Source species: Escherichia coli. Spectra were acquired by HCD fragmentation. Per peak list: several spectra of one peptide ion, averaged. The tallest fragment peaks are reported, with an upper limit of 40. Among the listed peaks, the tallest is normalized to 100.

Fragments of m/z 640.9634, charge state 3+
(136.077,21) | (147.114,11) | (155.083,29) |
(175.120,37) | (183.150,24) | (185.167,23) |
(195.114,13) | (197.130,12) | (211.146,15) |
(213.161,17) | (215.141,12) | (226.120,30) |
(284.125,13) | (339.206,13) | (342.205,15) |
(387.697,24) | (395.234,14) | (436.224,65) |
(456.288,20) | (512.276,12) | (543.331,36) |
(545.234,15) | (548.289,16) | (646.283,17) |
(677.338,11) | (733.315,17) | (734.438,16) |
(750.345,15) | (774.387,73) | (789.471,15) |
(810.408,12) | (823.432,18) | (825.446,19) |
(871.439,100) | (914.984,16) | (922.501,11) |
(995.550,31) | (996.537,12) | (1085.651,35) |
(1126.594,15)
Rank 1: DTRGDTSW[Dioxidation]VPPEMIER
ID confidence: 99%
Formula: C80H125N23O30S
Matched intensity: 43%
Order taken from the database: D1-D5, W8-V9, M13-E15
Peaks accounted for: 175.120 y1, 195.114 int. PP, 197.130 int. VP, 387.697 y6 2+, 436.224 y7 2+, 545.234 b5, 548.289 y4, 646.283 b6, 677.338 y5, 733.315 b7, 774.387 y6, 871.439 y7